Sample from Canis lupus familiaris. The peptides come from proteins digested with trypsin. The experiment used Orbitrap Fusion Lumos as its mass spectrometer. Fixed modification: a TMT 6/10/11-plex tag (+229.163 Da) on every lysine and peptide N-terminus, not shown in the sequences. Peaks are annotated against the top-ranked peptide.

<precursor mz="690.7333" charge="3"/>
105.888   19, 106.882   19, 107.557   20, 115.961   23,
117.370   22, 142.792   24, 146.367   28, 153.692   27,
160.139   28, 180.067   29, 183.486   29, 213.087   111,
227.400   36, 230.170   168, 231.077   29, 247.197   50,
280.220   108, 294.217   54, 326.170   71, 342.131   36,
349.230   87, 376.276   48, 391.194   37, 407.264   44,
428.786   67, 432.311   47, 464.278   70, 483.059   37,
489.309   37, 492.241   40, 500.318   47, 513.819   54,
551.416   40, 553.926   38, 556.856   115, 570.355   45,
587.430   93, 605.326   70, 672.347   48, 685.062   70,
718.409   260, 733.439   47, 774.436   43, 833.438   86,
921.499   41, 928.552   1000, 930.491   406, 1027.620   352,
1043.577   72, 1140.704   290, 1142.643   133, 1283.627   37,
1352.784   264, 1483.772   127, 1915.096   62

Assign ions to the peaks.
213.09 = int(PD), 230.17 = intact tag, 294.22 = b1(2+), 326.17 = int(LPD), 342.13 = int(PED), 391.19 = y3, 407.26 = b3(2+), 492.24 = y4, 587.43 = b1, 605.33 = y5, 685.06 = prec-NH3(3+), 718.41 = y6, 733.44 = b9(2+), 833.44 = y7, 928.55 = b4, 930.49 = y8, 1027.62 = b5, 1043.58 = y9, 1140.70 = b6, 1142.64 = y10, 1352.78 = b8, 1483.77 = y13

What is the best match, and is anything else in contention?
KPEDVLPDILTSER
Probability: 99%
Close rivals: n/a

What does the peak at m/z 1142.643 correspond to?
The signal at m/z 1142.643 corresponds to y10, namely the last 10 residues (VLPDILTSER), charge 1+.

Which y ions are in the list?
y3, y4, y5, y6, y7, y8, y9, y10 and y13.

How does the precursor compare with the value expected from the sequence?
The calculated m/z comes out at 690.7331, for an error of +0.3 ppm.

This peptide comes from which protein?
A-kinase anchoring protein 9 (AKAP9, A0A8C0T9C7), residues 1695 to 1708.